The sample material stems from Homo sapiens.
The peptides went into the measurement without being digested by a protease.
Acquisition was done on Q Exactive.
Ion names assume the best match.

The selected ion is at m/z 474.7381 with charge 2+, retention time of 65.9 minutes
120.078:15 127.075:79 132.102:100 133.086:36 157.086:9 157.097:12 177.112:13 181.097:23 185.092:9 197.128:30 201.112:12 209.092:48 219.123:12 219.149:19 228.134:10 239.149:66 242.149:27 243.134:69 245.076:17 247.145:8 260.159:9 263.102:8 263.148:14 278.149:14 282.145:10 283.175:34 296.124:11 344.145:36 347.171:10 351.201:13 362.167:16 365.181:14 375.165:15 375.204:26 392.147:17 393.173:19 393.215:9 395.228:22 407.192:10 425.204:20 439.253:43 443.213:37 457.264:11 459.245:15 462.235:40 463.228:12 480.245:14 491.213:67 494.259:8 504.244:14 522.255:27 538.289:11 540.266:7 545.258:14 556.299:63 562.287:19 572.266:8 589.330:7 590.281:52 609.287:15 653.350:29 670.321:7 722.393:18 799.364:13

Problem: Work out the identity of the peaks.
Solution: 132.102: y1+; 181.097: a2+; 209.092: b2+; 243.134: y2-H2O+; 282.145: PSP internal; 296.124: b3+; 365.181: a4+; 375.165: b4-H2O+; 393.173: b4+; 393.215: PPPT internal; 425.204: PPTE internal; 459.245: y4+; 522.255: PPPTE internal; 538.289: y5-H2O+; 556.299: y5+; 653.350: y6+; 670.321: b7-H2O+; 799.364: b8-H2O+

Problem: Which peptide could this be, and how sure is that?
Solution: [Gln->pyro-Glu]-QPSPPPTEL
How sure: secure
Could also be: none in contention

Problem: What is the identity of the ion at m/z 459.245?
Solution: That peak, m/z 459.245, is y4+: the last 4 residues (PTEL), charge 1+.

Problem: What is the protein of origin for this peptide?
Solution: G-protein coupled receptor 157 (GPR157, Q5UAW9), residues 2 to 10.

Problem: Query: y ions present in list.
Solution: y1, y4, y5 and y6.